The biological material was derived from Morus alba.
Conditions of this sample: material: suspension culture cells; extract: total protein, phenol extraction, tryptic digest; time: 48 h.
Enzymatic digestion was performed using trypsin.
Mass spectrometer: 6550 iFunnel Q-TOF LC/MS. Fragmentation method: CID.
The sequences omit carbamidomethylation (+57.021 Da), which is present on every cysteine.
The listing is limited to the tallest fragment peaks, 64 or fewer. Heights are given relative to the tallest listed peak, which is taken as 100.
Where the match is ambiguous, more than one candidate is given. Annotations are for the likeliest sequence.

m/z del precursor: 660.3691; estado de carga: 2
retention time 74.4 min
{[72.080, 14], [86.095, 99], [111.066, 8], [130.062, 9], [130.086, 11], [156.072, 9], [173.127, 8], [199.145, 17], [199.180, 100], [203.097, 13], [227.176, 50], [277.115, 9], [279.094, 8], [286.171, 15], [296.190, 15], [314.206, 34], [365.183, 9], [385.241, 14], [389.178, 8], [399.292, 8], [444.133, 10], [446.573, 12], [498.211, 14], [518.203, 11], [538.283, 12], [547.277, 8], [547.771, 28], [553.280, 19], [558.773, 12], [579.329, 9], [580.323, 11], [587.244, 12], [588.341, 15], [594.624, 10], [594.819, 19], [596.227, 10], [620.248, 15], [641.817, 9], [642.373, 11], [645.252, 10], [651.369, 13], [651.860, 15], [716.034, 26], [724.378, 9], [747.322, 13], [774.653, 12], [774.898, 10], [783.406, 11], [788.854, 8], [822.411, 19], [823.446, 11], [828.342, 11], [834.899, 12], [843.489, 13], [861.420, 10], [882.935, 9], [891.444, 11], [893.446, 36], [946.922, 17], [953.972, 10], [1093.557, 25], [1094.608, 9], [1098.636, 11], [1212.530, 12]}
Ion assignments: 579.329: y(5), 822.411: y(7) +NE, 893.446: y(8) +A, 1093.557: y(10) +SL, 547.277: y(10)^2, 227.176: b(2) +IL, 314.206: b(3) +S, 538.283: y(10)-H2O^2, 594.819: y(11)-H2O^2, 724.378: b(7)-NH3, 199.180: a(2), 651.369: precursor-H2O^2, 651.860: precursor-NH3^2, 385.241: internal LSLA, 86.095: L/I immonium
Rank 1: ILSLANEFSLGR
Reliability: probable
Formula: C59H98N16O18
Error: -0.6 ppm
Intensity explained: 44%
Backbone bonds with an ion: 5 of 11
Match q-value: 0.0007
Protein: Leucine aminopeptidase (L484_017237, W9RR22)
Protein positions: 473-484
Neutral mass: 1318.724 Da
Order not fixed by the main ion series: N6-E7, F8-R12